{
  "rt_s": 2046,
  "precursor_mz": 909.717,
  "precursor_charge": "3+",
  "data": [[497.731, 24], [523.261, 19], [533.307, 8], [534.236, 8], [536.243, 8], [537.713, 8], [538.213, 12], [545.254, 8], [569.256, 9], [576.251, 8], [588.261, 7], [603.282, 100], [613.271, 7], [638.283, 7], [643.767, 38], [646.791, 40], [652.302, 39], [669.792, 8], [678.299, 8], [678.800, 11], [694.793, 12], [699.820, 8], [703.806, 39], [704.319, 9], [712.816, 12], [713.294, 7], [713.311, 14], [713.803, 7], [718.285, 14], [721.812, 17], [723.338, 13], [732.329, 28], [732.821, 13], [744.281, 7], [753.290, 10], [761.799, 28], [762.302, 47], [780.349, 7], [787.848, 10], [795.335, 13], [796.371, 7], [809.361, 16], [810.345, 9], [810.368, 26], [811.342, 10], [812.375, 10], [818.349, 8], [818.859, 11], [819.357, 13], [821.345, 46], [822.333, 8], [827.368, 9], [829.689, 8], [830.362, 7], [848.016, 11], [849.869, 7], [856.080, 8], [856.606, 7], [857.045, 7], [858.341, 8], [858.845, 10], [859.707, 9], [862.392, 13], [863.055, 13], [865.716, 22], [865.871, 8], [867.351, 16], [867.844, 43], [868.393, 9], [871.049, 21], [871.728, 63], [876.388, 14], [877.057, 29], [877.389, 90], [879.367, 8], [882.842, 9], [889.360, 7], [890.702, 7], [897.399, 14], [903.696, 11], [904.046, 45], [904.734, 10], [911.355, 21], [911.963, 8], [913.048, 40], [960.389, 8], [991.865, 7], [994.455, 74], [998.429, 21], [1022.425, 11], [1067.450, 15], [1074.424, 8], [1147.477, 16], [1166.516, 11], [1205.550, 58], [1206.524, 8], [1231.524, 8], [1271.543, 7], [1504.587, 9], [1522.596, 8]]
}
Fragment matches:
523.261  y_4
652.302  y_5
723.338  y_6
810.368  y_7
897.399  y_8
994.455  y_9
497.731  y_9++
1205.550  y_11
603.282  y_11++
646.791  y_12++
732.329  y_14++
718.285  b_13++
1522.596  b_14
761.799  b_14++
867.351  b_16++
638.283  y_12-NH3++
879.367  b_8-H3PO4
1067.450  b_10-H3PO4
534.236  b_10-H3PO4++
1166.516  b_11-H3PO4
1504.587  b_14-H2O
712.816  b_14-H3PO4++
753.290  b_14-NH3++
818.349  b_16-H3PO4++
858.341  b_16-H2O++
858.845  b_16-NH3++
877.057  precursor-H3PO4+++
904.046  precursor-NH3+++
713.311  b_14-H3PO4++ M+1
762.302  b_14++ M+1
Interpretation: S[Phospho]VC[Carbamidomethyl]GHLENTSVGNSPNPSSAENSFR
Chance of being right: 0.80
Next best: SVC[Carbamidomethyl]GHLENTS[Phospho]VGNSPNPSSAENSFR (0.15)
Too few site-determining ions to place the modification firmly.
Protein: GRAM domain-containing protein 2B (GRAMD2B, Q96HH9) | Residues: 212-236 | Protein's organism: Homo sapiens | Measured neutral mass: 2726.129 Da

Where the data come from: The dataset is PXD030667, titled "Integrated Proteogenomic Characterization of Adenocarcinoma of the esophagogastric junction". The sample derives from Homo sapiens. Protease: trypsin. MS used: autoflex.